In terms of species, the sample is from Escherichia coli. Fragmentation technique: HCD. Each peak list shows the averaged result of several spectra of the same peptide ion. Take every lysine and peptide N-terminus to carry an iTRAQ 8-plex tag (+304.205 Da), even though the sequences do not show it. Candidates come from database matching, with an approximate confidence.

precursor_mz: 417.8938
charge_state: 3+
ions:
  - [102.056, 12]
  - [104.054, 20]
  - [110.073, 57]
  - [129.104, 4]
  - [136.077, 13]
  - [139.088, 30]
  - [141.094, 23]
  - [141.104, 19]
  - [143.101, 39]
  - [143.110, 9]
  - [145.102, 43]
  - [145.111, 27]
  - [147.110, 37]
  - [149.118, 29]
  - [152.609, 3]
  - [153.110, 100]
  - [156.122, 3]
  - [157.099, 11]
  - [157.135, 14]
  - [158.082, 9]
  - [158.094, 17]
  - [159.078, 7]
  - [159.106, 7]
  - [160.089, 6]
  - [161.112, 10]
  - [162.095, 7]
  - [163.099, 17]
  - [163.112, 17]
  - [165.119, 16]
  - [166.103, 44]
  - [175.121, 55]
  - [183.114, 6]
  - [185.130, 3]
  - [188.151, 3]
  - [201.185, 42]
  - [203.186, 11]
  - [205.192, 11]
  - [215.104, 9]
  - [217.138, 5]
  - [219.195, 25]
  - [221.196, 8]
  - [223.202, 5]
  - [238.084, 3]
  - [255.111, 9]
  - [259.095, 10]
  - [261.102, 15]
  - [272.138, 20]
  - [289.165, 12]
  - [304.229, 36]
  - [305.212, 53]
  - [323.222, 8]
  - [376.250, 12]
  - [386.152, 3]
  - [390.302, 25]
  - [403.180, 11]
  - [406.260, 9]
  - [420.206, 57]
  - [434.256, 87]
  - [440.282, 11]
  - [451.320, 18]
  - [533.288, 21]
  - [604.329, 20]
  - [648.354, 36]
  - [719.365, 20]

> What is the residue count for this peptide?
The peptide is 8 residues long.

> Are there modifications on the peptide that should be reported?
No, none.

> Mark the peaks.
y1+ +R	175.12
y2+ +N	289.17
y3+ +M	420.21
y4+ +I	533.29
y5+ +A	604.33
b1+ +E	434.26
b3+ +VD	648.35
y1-NH3+	158.09
y2-NH3+	272.14
y3-NH3+	403.18
a1+	406.26
imm(E)	102.06
imm(M)	104.05
whole tag	305.21

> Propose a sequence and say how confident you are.
EVDAIMNR (almost certain)